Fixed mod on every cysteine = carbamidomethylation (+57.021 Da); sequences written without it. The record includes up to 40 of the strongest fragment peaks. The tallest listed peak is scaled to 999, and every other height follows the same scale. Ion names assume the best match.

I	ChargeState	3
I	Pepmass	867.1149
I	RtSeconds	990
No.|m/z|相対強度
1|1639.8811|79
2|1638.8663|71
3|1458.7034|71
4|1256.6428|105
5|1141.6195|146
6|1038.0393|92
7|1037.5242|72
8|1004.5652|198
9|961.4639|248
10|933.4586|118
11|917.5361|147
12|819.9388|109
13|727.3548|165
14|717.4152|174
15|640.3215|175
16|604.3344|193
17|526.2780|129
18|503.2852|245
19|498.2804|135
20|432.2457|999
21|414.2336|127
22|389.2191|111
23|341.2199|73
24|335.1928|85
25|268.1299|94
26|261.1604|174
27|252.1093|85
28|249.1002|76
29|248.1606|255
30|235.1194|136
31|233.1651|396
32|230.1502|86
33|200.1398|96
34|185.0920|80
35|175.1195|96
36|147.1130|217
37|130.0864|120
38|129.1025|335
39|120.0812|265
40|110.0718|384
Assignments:
110.0718,immonium H
120.0812,immonium F
129.1025,y(1)-H2O
130.0864,y(1)-NH3
147.1130,y(1)
185.0920,int. SP
230.1502,y(2)-H2O
233.1651,a(2)
235.1194,int. PH
248.1606,y(2)
252.1093,int. HN
261.1604,b(2)
389.2191,b(3)
414.2336,y(4)-H2O
432.2457,y(4)
498.2804,a(4)
503.2852,y(5)
526.2780,b(4)
604.3344,y(6)
640.3215,b(5)
717.4152,y(7)
727.3548,b(6)
819.9388,y(16)^2
917.5361,y(9)
933.4586,b(17)-NH3^2
961.4639,b(8)
1004.5652,y(10)
1037.5242,y(20)^2
1141.6195,y(11)
1256.6428,y(12)
1458.7034,b(13)
1638.8663,y(16)
1639.8811,y(16) M+1
ID: FLQHNSPHPTIADHSSILTAP[Oxidation]ATK (prob. 65%); or other (prob. 35%)

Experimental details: The digesting enzyme was trypsin. MS instrument: Q Exactive.